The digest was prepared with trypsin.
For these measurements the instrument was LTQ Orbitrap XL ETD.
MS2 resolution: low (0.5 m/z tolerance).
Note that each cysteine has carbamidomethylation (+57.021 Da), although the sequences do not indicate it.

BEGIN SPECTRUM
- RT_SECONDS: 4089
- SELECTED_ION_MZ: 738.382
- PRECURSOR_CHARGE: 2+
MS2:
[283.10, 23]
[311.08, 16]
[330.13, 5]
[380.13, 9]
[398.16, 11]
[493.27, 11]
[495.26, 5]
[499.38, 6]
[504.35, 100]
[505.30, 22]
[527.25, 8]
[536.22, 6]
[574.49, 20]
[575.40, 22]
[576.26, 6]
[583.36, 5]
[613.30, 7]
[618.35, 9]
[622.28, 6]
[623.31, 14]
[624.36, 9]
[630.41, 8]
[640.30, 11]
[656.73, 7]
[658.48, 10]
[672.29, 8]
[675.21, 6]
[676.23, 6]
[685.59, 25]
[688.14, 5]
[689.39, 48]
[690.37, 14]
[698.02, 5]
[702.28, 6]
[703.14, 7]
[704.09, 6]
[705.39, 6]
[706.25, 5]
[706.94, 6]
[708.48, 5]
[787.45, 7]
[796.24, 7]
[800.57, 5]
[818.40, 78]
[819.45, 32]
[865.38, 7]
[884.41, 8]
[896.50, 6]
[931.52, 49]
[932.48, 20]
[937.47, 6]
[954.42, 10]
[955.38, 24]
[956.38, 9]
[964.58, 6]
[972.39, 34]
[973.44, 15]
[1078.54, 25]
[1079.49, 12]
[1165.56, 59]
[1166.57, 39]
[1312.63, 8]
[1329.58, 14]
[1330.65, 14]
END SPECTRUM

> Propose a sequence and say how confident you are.
YFSFLENAPFIK [99%]

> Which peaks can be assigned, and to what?
283.10 → a2
311.08 → b2
380.13 → b3-H2O
398.16 → b3
504.35 → y4
505.30 → y4 isotope
527.25 → b4-H2O
574.49 → y10-H2O++
575.40 → y5
576.26 → y5 isotope
583.36 → y10++
630.41 → a5
640.30 → b5-H2O
656.73 → y11++
658.48 → b5
672.29 → y6-NH3
689.39 → y6
690.37 → y6 isotope
787.45 → b6
818.40 → y7
819.45 → y7 isotope
884.41 → b7-NH3
931.52 → y8
932.48 → y8 isotope
954.42 → b8-H2O
955.38 → b8-NH3
956.38 → b8-NH3 isotope
972.39 → b8
973.44 → b8 isotope
1078.54 → y9
1079.49 → y9 isotope
1165.56 → y10
1166.57 → y10 isotope
1312.63 → y11
1329.58 → b11
1330.65 → b11 isotope

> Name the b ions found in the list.
b2, b3, b5, b6, b8 and b11.

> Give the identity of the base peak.
You are looking at y4 at m/z 504.35, which corresponds to the last 4 residues (PFIK), charge 1+.

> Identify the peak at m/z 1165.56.
m/z: 1165.56 | Ion: y10 | Description: the last 10 residues (SFLENAPFIK), charge 1+